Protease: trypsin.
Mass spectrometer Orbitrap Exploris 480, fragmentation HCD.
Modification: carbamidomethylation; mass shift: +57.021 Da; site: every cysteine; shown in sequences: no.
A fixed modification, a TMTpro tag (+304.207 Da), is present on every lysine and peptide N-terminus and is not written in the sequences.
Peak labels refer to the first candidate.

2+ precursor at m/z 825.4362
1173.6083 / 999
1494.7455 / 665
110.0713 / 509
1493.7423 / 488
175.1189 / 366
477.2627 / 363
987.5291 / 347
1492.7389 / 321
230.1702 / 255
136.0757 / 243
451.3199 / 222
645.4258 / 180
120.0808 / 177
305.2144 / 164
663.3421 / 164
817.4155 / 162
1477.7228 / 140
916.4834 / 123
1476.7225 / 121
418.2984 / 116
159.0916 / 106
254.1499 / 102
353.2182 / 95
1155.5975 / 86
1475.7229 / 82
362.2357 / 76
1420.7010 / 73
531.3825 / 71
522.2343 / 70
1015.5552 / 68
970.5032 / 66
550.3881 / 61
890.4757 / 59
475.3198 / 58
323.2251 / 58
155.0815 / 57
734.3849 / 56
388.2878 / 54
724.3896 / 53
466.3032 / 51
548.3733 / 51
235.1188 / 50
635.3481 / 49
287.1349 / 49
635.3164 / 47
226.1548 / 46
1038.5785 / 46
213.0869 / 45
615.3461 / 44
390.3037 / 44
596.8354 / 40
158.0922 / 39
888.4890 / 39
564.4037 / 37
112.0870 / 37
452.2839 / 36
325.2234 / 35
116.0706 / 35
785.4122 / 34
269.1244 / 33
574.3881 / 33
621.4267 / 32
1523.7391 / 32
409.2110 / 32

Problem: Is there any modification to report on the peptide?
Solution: Modifications to report: none.

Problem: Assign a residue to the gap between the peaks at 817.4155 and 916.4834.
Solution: That is a gap of 99.0679, so it matches valine (V) (residue mass 99.0684).

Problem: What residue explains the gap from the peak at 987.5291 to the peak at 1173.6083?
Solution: gap=186.0792; residue=tryptophan (W); residue mass=186.0793

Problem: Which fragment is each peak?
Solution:
y1 175.1189
y4 522.2343
y5 635.3164
y6 734.3849
y8 890.4757
y9 987.5291
y10 1173.6083
b1 362.2357
b2 477.2627
b3 663.3421
b5 817.4155
b6 916.4834
b7 1015.5552
y1-NH3 158.0922
y2-NH3 287.1349
y9-NH3 970.5032
y10-H2O 1155.5975
a3 635.3481
a6 888.4890
internal-PGV 254.1499
internal-PGVV 353.2182
internal-PGVVL 466.3032
imm. R-NH3 112.0870
imm. W 159.0916
tag ion 305.2144

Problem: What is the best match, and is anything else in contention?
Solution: GDWPGVVLSMER
Confidence: near certain, 99%

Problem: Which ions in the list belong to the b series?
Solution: b1, b2, b3, b5, b6 and b7.

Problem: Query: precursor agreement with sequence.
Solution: A theoretical m/z of 825.4357 puts the error at +0.7 ppm.

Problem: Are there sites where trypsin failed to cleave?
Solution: Zero missed sites.